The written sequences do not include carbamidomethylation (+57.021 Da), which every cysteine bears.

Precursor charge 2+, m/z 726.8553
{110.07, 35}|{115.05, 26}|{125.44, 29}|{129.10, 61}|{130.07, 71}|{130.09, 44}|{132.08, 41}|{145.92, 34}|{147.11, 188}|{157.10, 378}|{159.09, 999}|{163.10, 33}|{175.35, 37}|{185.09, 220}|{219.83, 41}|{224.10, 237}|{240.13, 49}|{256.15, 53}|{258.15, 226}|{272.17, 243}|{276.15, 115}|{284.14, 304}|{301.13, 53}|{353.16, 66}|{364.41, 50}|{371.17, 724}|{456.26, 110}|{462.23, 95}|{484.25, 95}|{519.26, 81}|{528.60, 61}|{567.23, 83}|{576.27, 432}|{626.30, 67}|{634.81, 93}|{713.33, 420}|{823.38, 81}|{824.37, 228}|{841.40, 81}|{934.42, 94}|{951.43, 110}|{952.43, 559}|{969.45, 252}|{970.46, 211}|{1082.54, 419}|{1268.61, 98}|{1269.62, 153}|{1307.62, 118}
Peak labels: 159.09 = imm W; 371.17 = b3+; 952.43 = y8-NH3+; 576.27 = y5+; 713.33 = y6+; 1082.54 = y9+; 157.10 = a2+; 284.14 = internal PW; 969.45 = y8+; 824.37 = y7-NH3+; 258.15 = y2-H2O+; 185.09 = b2+; 147.11 = y1+; 1269.62 = y10+ 13C; 276.15 = y2+; 951.43 = y8-H2O+; 456.26 = a4+; 1268.61 = y10+; 462.23 = y3+; 484.25 = b4+; 634.81 = y10++; 841.40 = y7+; 823.38 = y7-H2O+; 519.26 = y4+; 626.30 = y10-NH3++; 353.16 = b3-H2O+; 129.10 = y1-H2O+; 301.13 = internal GGW; 256.15 = internal PW-CO; 130.09 = y1-NH3+; 110.07 = imm H
Ranked matches: {"SPWIQQHGGWEK": "firm"}
Modified residues: none
Formula: C67H93N19O18
Mass error: +1.0 ppm
From protein: Apoptosis facilitator Bcl-2-like protein 14 (BCL2L14, Q9BZR8)
Organism: Homo sapiens
Precursor neutral mass: 1451.696 Da

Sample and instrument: The analysed material came from Homo sapiens. Fragmentation used: HCD.